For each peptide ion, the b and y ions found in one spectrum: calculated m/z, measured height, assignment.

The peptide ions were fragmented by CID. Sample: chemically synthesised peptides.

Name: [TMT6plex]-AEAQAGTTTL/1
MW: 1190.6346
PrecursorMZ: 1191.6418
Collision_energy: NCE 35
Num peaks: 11
430.250 26 b2
501.287 32 b3
629.346 100 b4
691.362 2 y7
700.383 83 b5
757.404 50 b6
762.399 2 y8
858.452 77 b7
891.442 1 y9
959.500 75 b8
1060.547 61 b9

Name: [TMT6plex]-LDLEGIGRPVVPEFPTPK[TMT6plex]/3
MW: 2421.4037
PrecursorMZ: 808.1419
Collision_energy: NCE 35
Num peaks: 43
336.218 1 y4^2
343.254 9 b1
376.276 15 y1
409.752 2 y5^2
458.281 56 b2
473.328 69 y2
474.274 10 y6^2
522.800 3 y7^2
542.322 28 b8^2
571.365 9 b3
572.334 5 y8^2
574.376 5 y3
590.848 2 b9^2
640.382 17 b10^2
670.395 4 y10^2
671.429 42 y4
689.916 46 b11^2
700.408 30 b4
738.443 8 b12^2
748.445 3 y11^2
757.429 19 b5
776.956 18 y12^2
818.497 21 y5
833.498 6 y13^2
862.009 72 y14^2
870.513 13 b6
876.498 45 b14^2
925.025 9 b15^2
926.530 18 y15^2
927.535 8 b7
947.540 2 y6
975.549 25 b16^2
983.072 100 y16^2
1024.075 4 b17^2
1040.586 32 y17^2
1044.593 41 y7
1083.636 6 b8
1143.661 4 y8
1279.757 2 b10
1339.782 12 y10
1378.826 13 b11
1604.921 3 b13
1751.989 4 b14

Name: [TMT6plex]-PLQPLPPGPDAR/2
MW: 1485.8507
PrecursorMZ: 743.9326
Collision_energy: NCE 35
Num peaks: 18
246.156 29 y2
440.307 26 b2
458.236 3 y4
515.257 7 y5
568.366 84 b3
580.825 2 y11^2
612.310 7 y6
665.418 13 b4
709.363 48 y7
778.502 69 b5
822.447 5 y8
875.555 3 b6
919.500 100 y9
1029.629 8 b8
1047.558 8 y10
1160.642 6 y11
1241.709 51 b10
1312.746 7 b11

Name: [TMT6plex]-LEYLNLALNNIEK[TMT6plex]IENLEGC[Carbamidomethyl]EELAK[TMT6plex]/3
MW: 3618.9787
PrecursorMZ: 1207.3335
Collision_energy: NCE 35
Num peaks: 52
343.254 4 b1
376.276 18 y1
447.313 19 y2
472.297 29 b2
489.760 3 y6^2
560.397 22 y3
635.360 35 b3
689.440 15 y4
748.444 26 b4
817.419 2 y12^2
818.482 17 y5
862.487 46 b5
975.571 39 b6
978.513 9 y6
994.085 100 b13^2
996.048 55 y13^2
1035.534 81 y7
1046.608 48 b7
1050.627 43 b14^2
1060.569 30 y14^2
1115.148 55 b15^2
1117.111 21 y15^2
1159.692 45 b8
1164.577 72 y8
1172.170 67 b16^2
1174.133 76 y16^2
1228.712 31 b17^2
1231.154 27 y17^2
1273.735 10 b9
1277.661 25 y9
1287.696 40 y18^2
1293.233 56 b18^2
1321.744 10 b19^2
1323.215 82 y19^2
1379.757 28 y20^2
1387.778 24 b10
1391.704 50 y10
1401.759 17 b20^2
1436.778 69 y21^2
1466.281 23 b21^2
1493.320 21 y22^2
1500.862 22 b11
1520.746 53 y11
1530.802 62 b22^2
1574.852 60 y23^2
1587.344 53 b23^2
1622.862 71 b24^2
1629.905 32 b12
1633.830 32 y12
1639.373 20 y24^2
1987.163 2 b13
1991.088 4 y13

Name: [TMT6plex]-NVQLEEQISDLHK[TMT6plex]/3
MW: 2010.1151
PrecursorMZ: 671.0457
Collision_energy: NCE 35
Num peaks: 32
257.171 25 y2^2
313.713 18 y3^2
344.213 9 b1
371.226 8 y4^2
376.276 90 y1
414.742 25 y5^2
443.282 7 b2
471.285 12 y6^2
513.335 100 y2
571.340 34 b3
599.835 11 y8^2
626.419 35 y3
664.356 50 y9^2
684.424 32 b4
720.898 8 y10^2
741.446 28 y4
784.928 6 y11^2
813.467 53 b5
818.431 49 b12^2
828.478 52 y5
834.462 44 y12^2
941.562 15 y6
942.509 31 b6
1069.620 4 y7
1070.568 35 b7
1183.652 20 b8
1198.663 2 y8
1270.684 4 b9
1327.706 1 y9
1385.711 18 b10
1440.790 1 y10
1498.795 7 b11

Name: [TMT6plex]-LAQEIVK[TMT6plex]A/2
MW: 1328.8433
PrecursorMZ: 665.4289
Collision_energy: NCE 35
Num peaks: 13
343.254 10 b1
414.291 15 b2
447.313 10 y2
542.350 9 b3
546.381 10 y3
620.905 100 b7^2
659.465 5 y4
671.393 9 b4
784.477 10 b5
788.508 8 y5
883.545 9 b6
916.567 9 y6
987.604 21 y7